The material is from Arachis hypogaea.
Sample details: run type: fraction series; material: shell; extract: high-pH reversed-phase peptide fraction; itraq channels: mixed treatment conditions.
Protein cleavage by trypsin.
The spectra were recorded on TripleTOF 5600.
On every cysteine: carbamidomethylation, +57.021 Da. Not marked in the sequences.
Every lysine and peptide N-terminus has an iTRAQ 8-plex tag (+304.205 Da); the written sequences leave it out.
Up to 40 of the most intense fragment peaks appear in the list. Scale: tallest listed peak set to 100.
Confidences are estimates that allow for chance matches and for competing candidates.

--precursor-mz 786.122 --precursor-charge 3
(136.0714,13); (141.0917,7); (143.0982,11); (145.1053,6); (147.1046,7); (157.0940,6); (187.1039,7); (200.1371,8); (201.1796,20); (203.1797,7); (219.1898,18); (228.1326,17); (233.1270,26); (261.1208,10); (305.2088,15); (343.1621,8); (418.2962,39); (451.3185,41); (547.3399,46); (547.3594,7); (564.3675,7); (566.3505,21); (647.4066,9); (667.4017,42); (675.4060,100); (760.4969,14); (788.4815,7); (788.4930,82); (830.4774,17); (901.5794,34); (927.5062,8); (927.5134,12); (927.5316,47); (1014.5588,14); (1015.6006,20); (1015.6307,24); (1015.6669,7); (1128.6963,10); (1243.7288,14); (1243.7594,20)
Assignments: 451.32: y1 +K, 566.35: y2 +D, 667.40: y3 +T, 927.51: y5 +PY, 1014.56: y6 +S, 418.30: b1 +L, 547.34: b2 +E, 675.41: b3 +Q, 788.48: b4 +L, 901.58: b5 +L, 1015.60: b6 +N, 1128.70: b7 +L, 1243.73: b8 +D, 647.41: a3, 228.13: LN internal, 343.16: NLD internal
Proposed sequence: LEQLLNLDVSPYTDK, near certain
PTMs: only the fixed ones | Formula: C92[13C]14H174N24[15N]2O33 | Calculated monoisotopic mass: 2355.3147 Da | Intensity explained: 52% | Cleavages seen: 13 of 14 | Observed mass: 2355.344 Da | Residues the ladder does not order: P11-Y12